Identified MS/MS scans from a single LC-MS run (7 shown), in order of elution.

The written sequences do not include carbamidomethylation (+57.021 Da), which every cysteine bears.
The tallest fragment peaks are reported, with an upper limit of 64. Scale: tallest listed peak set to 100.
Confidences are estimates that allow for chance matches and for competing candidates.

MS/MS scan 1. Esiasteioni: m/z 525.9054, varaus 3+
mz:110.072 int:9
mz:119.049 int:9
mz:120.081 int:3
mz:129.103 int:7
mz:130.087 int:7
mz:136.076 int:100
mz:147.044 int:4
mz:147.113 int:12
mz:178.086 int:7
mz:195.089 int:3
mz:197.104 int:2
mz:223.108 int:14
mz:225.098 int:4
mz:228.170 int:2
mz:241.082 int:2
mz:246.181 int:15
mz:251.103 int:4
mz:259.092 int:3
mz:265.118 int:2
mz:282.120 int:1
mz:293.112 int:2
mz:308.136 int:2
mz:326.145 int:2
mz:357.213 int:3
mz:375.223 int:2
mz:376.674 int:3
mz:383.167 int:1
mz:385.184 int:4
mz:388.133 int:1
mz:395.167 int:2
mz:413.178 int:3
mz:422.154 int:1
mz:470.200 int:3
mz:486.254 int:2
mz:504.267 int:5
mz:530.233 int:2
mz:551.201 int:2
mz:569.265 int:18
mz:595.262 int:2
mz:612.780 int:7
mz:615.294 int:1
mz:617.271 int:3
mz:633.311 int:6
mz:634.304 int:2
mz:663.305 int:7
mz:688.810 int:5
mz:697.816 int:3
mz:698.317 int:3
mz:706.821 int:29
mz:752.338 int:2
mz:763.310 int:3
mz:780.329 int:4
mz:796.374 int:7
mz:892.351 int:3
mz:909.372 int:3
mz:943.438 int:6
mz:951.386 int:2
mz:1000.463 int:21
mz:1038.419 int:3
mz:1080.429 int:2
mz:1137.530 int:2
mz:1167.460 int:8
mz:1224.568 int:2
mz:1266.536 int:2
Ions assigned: 147.113 = y1 | 246.181 = y2 | 375.223 = y3 | 504.267 = y4 | 633.311 = y5 | 796.374 = y6 | 943.438 = y7 | 1000.463 = y8 | 1137.530 = y9 | 569.265 = y9++ | 612.780 = y10++ | 663.305 = y11++ | 706.821 = y12++ | 251.103 = b2 | 780.329 = b7 | 129.103 = y1-H2O | 130.087 = y1-NH3 | 228.170 = y2-H2O | 357.213 = y3-H2O | 486.254 = y4-H2O | 615.294 = y5-H2O | 697.816 = y12-H2O++ | 223.108 = a2 | 752.338 = a7 | 195.089 = internal HG | 197.104 = internal SH-CO | 225.098 = internal SH | 241.082 = internal EE-H2O | 259.092 = internal EE | 265.118 = internal YE-CO | 282.120 = internal SHG | 293.112 = internal YE | 308.136 = internal TSH-H2O | 326.145 = internal TSH | 383.167 = internal TSHG | 388.133 = internal EEE | 413.178 = internal STSH | 422.154 = internal YEE | 551.201 = internal YEEE | 110.072 = immonium H | 120.081 = immonium F | 136.076 = immonium Y | 698.317 = y12-H2O++ isotope
Shortlist: {"YSTSHGFYEEEVK": "high, 99%"}
Modifications: none
Residues whose order the peaks leave open: none

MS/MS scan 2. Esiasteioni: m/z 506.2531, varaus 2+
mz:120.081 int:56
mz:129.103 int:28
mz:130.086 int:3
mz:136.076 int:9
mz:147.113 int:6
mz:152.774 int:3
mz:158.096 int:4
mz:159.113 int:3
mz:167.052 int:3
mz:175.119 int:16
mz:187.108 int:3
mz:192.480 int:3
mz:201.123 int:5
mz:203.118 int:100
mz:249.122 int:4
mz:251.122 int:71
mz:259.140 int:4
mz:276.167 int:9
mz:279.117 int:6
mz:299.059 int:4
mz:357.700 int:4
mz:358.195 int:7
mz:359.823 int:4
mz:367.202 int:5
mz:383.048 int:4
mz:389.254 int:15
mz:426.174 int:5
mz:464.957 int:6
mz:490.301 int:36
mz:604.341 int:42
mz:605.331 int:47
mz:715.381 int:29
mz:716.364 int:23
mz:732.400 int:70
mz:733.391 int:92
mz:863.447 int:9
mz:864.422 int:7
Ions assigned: 175.119 = y1 | 276.167 = y2 | 389.254 = y3 | 490.301 = y4 | 605.331 = y5 | 733.391 = y6 | 367.202 = y6++ | 864.422 = y7 | 279.117 = b2 | 158.096 = y1-NH3 | 259.140 = y2-NH3 | 715.381 = y6-H2O | 716.364 = y6-NH3 | 358.195 = y6-H2O++ | 251.122 = a2 | 120.081 = immonium F
Shortlist: {"FMQN(deam)TLTR": "fairly high, 85%", "FMQ(deam)NTLTR": "very low, 15%"}
The peaks do not settle the modification site.
Modifications: deamidation on N4
Residues whose order the peaks leave open: none

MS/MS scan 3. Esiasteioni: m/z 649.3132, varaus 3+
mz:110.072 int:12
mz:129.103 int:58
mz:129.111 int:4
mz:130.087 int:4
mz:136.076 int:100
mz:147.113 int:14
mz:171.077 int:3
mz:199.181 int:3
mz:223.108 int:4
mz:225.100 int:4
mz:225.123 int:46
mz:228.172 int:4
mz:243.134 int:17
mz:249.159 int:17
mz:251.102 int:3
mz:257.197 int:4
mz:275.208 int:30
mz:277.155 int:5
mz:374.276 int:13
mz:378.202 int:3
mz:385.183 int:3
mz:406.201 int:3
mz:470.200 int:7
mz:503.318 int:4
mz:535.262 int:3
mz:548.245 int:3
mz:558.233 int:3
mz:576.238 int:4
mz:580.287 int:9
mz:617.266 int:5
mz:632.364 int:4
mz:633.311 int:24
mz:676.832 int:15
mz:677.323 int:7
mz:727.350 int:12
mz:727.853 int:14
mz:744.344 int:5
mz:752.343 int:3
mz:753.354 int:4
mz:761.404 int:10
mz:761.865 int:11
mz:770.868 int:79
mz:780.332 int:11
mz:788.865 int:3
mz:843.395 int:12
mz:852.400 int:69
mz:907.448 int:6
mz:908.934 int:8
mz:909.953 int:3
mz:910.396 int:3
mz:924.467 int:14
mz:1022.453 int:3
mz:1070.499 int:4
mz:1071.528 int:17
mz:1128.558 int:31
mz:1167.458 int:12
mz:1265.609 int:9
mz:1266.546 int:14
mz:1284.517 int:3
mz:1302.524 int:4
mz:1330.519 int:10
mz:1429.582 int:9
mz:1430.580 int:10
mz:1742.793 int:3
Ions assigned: 147.113 = y1 | 275.208 = y2 | 374.276 = y3 | 503.318 = y4 | 632.364 = y5 | 761.404 = y6 | 924.467 = y7 | 1071.528 = y8 | 1128.558 = y9 | 1265.609 = y10 | 633.311 = y10++ | 676.832 = y11++ | 727.350 = y12++ | 770.868 = y13++ | 852.400 = y14++ | 908.934 = y15++ | 243.134 = b2 | 406.201 = b3 | 1022.453 = b9 | 129.103 = y1-H2O | 130.087 = y1-NH3 | 257.197 = y2-H2O | 907.448 = y7-NH3 | 761.865 = y13-H2O++ | 843.395 = y14-H2O++ | 225.123 = b2-H2O | 378.202 = a3 | 223.108 = internal YS-CO | 225.100 = internal SH | 228.172 = internal VK | 249.159 = internal LY-CO | 251.102 = internal YS | 277.155 = internal LY | 110.072 = immonium H | 136.076 = immonium Y | 727.853 = y12++ isotope
Shortlist: {"(ac)-SLYSTSHGFYEEEVKK": "high, 99%"}
Modifications: acetylation on the N-terminus
Residues whose order the peaks leave open: none

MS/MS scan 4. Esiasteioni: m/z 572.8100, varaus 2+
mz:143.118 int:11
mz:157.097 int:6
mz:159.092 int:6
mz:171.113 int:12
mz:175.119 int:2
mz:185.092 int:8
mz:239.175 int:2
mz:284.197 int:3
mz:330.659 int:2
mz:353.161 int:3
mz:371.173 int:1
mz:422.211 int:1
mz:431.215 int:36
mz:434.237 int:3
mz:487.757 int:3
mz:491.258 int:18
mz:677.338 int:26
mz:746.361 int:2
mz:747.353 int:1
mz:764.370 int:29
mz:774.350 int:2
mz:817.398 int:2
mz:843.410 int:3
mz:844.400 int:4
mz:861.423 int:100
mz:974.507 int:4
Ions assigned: 175.119 = y1 | 434.237 = y4 | 491.258 = y5 | 677.338 = y6 | 764.370 = y7 | 861.423 = y8 | 431.215 = y8++ | 974.507 = y9 | 487.757 = y9++ | 171.113 = b2 | 284.197 = b3 | 330.659 = y6-NH3++ | 746.361 = y7-H2O | 843.410 = y8-H2O | 844.400 = y8-NH3 | 422.211 = y8-H2O++ | 143.118 = a2 | 157.097 = internal PS-CO | 185.092 = internal PS | 353.161 = internal PSW-H2O | 371.173 = internal PSW | 159.092 = immonium W
Shortlist: {"GIIPSWGGTTR": "high, 99%"}
Modifications: none
Residues whose order the peaks leave open: G1-I2, G8-T10

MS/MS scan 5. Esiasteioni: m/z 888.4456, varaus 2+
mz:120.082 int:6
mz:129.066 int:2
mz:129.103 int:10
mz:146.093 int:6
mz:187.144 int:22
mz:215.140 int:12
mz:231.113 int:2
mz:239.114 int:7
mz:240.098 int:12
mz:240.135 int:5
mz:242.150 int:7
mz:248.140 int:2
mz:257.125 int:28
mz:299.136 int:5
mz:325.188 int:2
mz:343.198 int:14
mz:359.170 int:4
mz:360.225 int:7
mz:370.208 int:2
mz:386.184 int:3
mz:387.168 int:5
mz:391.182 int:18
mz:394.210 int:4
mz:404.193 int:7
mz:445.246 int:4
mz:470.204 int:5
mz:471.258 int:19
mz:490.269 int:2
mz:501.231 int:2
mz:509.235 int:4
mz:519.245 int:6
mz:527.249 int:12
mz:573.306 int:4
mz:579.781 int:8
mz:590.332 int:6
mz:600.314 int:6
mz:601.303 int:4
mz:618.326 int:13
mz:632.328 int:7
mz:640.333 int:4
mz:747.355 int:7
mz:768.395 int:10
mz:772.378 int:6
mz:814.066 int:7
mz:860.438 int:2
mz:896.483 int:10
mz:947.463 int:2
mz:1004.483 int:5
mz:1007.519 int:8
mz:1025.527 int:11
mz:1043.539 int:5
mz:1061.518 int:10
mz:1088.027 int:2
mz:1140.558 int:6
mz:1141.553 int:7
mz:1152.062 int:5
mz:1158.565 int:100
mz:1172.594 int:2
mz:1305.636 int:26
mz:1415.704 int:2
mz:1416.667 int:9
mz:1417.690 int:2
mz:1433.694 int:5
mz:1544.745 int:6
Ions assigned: 391.182 = y3 | 519.245 = y4 | 632.328 = y5 | 747.355 = y6 | 860.438 = y7 | 947.463 = y8 | 1004.483 = y9 | 1061.518 = y10 | 1158.565 = y11 | 579.781 = y11++ | 1305.636 = y12 | 1433.694 = y13 | 215.140 = b2 | 343.198 = b3 | 471.258 = b4 | 618.326 = b5 | 501.231 = y4-H2O | 1140.558 = y11-H2O | 1416.667 = y13-NH3 | 772.378 = y14-H2O++ | 325.188 = b3-H2O | 600.314 = b5-H2O | 601.303 = b5-NH3 | 187.144 = a2 | 590.332 = a5 | 242.150 = internal LQ | 257.125 = internal QQ | 299.136 = internal PGGS | 359.170 = internal FPGG | 370.208 = internal LQQ | 404.193 = internal QQF | 527.249 = internal PGGSID | 120.082 = immonium F | 1141.553 = y11-H2O isotope
Shortlist: {"TLQQFPGGSIDLQKED": "high, 99%"}
Modifications: none
Residues whose order the peaks leave open: T1-L2, K14-D16

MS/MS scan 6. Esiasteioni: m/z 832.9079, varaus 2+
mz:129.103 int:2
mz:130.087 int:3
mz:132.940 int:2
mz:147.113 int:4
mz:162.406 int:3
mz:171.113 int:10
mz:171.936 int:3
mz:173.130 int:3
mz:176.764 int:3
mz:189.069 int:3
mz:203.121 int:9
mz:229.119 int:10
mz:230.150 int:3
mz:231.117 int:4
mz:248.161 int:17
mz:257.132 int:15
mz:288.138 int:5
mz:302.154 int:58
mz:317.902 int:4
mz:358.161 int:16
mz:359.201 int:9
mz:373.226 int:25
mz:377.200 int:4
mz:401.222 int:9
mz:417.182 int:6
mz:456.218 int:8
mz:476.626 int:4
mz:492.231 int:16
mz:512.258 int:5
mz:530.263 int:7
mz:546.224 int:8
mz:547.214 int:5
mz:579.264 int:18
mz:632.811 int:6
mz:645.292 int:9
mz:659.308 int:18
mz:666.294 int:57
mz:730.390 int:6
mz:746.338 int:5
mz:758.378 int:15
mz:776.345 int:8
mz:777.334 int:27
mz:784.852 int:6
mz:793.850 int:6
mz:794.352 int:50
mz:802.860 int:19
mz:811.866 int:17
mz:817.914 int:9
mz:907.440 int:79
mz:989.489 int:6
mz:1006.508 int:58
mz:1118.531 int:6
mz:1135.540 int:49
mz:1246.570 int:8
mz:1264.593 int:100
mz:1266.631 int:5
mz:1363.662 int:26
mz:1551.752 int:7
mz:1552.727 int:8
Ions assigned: 147.113 = y1 | 248.161 = y2 | 377.200 = y3 | 492.231 = y4 | 579.264 = y5 | 666.294 = y6 | 794.352 = y7 | 907.440 = y8 | 1006.508 = y9 | 1135.540 = y10 | 1264.593 = y11 | 1363.662 = y12 | 171.113 = b2 | 302.154 = b3 | 401.222 = b4 | 530.263 = b5 | 659.308 = b6 | 758.378 = b7 | 129.103 = y1-H2O | 130.087 = y1-NH3 | 230.150 = y2-H2O | 776.345 = y7-H2O | 777.334 = y7-NH3 | 989.489 = y9-NH3 | 1118.531 = y10-NH3 | 1246.570 = y11-H2O | 512.258 = b5-H2O | 373.226 = a4 | 189.069 = internal GM | 203.121 = internal MV-CO | 229.119 = internal VE | 231.117 = internal MV | 288.138 = internal GMV | 358.161 = internal VEE | 417.182 = internal GMVE
Shortlist: {"IGMVEEVLQSSDETK": "high, 99%"}
Modifications: none
Residues whose order the peaks leave open: I1-G2

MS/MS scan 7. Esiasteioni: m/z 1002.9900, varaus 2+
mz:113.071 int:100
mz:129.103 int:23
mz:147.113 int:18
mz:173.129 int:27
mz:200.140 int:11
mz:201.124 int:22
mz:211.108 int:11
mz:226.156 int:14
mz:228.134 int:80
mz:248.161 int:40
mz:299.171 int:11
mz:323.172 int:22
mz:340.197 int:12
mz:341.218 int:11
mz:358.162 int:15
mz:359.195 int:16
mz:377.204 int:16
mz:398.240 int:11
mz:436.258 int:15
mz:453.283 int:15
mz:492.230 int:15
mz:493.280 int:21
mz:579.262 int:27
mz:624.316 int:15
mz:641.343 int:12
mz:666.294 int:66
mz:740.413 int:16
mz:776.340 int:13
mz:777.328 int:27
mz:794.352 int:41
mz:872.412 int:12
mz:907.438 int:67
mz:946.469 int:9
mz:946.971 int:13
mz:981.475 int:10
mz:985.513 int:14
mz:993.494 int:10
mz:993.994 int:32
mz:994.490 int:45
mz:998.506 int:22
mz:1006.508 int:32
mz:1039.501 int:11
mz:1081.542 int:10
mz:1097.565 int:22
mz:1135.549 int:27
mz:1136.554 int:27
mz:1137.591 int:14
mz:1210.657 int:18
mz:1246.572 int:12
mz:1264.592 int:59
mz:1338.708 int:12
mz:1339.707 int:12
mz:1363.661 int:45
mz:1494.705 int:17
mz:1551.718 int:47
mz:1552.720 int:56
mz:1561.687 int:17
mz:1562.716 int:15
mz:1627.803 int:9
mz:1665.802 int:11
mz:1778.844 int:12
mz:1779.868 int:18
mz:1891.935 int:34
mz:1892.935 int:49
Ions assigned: 147.113 = y1 | 248.161 = y2 | 377.204 = y3 | 492.230 = y4 | 579.262 = y5 | 666.294 = y6 | 794.352 = y7 | 907.438 = y8 | 1006.508 = y9 | 1135.549 = y10 | 1264.592 = y11 | 1363.661 = y12 | 1494.705 = y13 | 1551.718 = y14 | 1778.844 = y16 | 1891.935 = y17 | 946.469 = y17++ | 129.103 = y1-H2O | 359.195 = y3-H2O | 776.340 = y7-H2O | 777.328 = y7-NH3 | 1246.572 = y11-H2O | 323.172 = b3-H2O | 436.258 = b4-H2O | 493.280 = b5-H2O | 624.316 = b6-H2O | 981.475 = b9-H2O | 993.994 = p-H2O++ | 994.490 = p-NH3++ | 200.140 = internal LN-CO | 228.134 = internal LN | 341.218 = internal LNI | 358.162 = internal VEE | 398.240 = internal LNIG | 946.971 = y17++ isotope | 1136.554 = y10 isotope | 1552.720 = y14 isotope | 1892.935 = y17 isotope
Shortlist: {"(ac)-ALNIGMVEEVLQSSDETK": "fairly high, 90%"}
Modifications: acetylation on the N-terminus
Residues whose order the peaks leave open: N3-I4

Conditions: Sample: Homo sapiens. The fragmentation method was HCD.